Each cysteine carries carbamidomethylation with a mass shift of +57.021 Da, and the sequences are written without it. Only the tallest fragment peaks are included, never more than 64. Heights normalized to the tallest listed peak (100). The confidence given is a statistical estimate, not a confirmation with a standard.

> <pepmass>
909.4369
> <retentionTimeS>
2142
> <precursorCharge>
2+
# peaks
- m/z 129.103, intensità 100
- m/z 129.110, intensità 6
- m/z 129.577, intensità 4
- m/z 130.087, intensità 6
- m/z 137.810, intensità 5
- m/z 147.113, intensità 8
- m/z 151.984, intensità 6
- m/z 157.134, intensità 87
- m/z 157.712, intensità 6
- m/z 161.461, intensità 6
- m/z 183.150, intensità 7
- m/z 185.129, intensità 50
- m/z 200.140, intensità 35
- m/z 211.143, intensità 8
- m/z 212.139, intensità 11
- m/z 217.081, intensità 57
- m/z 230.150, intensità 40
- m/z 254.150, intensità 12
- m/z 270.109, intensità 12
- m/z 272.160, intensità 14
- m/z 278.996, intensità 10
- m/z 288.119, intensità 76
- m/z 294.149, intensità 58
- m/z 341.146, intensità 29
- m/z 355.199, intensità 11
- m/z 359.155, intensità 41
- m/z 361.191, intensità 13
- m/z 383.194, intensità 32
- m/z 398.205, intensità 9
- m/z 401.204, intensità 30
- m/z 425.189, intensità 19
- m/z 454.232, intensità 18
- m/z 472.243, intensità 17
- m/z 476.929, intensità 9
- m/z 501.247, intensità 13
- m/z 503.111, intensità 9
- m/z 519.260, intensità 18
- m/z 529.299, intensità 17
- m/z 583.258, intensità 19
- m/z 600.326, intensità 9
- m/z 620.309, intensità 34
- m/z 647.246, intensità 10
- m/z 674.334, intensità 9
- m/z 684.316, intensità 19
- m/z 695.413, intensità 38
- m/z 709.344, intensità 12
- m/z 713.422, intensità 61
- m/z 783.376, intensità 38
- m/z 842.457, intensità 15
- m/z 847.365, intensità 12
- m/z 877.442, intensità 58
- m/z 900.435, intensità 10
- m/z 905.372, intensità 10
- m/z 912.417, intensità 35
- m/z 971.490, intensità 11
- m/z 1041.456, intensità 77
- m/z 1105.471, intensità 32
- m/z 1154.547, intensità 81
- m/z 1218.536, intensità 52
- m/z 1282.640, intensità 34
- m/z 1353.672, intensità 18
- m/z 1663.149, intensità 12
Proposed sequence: AISEAKLEEYTGTMM(+15.99)K
P(correct): 90%
Alternatives: AISEAKLEEYTGTM(+15.99)MK 5%
Localization is not certain.
Modified residues: oxidation on M15 | Formula: C77H128N18O28S2 | Precursor mass error: +0.3 ppm | Share of listed intensity explained: 79% | Backbone bonds with an ion: 13 of 15 | Observed mass: 1816.859 Da | Stretches of unproven order: A1-I2, G12-T13
Peak assignments (best match): 129.103 [y1-H2O]; 130.087 [y1-NH3]; 147.113 [y1]; 157.134 [a2]; 185.129 [b2]; 230.150 [y2-CH4SO]; 254.150 [b3-H2O]; 270.109 [internal SEA-H2O]; 272.160 [b3]; 288.119 [internal SEA]; 294.149 [y2]; 361.191 [y3-CH4SO]; 383.194 [b4-H2O]; 401.204 [b4]; 425.189 [y3]; 454.232 [b5-H2O]; 472.243 [b5]; 519.260 [y5-CH4SO]; 583.258 [y5]; 600.326 [b6]; 620.309 [y6-CH4SO]; 684.316 [y6]; 695.413 [b7-H2O]; 709.344 [y12^2]; 713.422 [b7]; 783.376 [y7-CH4SO]; 842.457 [b8]; 847.365 [y7]; 877.442 [precursor-CH4SO^2]; 900.435 [precursor-H2O^2]; 912.417 [y8-CH4SO]; 971.490 [b9]; 1041.456 [y9-CH4SO]; 1105.471 [y9]; 1154.547 [y10-CH4SO]; 1218.536 [y10]; 1282.640 [y11-CH4SO]; 1353.672 [y12-CH4SO]

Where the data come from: The sample was taken from Homo sapiens. Digest: trypsin. The method of fragmentation was HCD.